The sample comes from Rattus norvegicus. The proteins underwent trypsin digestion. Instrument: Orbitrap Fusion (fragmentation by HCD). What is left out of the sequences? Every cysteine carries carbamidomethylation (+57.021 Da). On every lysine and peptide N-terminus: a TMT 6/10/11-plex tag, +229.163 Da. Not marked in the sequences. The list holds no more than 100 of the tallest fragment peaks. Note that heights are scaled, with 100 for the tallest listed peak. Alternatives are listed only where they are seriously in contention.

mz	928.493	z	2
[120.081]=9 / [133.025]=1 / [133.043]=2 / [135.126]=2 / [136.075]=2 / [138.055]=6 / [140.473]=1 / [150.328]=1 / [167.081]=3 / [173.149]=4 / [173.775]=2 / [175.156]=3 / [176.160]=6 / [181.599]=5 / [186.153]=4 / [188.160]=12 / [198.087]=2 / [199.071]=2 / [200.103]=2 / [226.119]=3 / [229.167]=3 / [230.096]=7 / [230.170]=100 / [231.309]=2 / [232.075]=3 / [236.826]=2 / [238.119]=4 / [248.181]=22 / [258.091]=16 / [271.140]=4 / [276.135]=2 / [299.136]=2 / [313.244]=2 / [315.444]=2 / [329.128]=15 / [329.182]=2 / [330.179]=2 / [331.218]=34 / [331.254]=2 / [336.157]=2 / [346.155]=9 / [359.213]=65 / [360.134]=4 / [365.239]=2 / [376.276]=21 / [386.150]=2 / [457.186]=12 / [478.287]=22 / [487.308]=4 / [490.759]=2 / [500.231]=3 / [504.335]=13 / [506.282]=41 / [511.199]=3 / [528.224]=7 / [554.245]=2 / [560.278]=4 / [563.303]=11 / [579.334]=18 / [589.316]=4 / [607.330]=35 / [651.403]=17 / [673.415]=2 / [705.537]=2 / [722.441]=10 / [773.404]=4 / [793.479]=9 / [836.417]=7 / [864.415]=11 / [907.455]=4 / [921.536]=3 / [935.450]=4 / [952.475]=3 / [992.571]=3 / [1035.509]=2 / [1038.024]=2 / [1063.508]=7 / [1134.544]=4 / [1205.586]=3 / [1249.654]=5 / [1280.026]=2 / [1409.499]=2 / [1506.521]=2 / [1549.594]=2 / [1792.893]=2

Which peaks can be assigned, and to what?
y1 376.276, y2 504.335, y3 651.403, y4 722.441, y5 793.479, y6 921.536, y7 992.571, y9 1249.654, b1 359.213, b2 506.282, b3 607.330, b5 864.415, b6 935.450, b7 1063.508, b8 1134.544, b9 1205.586, y2-NH3 487.308, b3-H2O 589.316, a1 331.218, a2 478.287, a3 579.334, a5 836.417, a6 907.455, a7 1035.509, int AQ 200.103, int PC-CO 230.096, int CA 232.075, int PC 258.091, int AQA 271.140, int FQ 276.135, int PCA 329.128, int CAQ 360.134, int PCAQ 457.186, int PCAQA 528.224, imm(F) 120.081, imm(C(cam)) 133.043, whole tag 230.170

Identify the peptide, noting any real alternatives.
EFTPCAQAAFQK, almost certain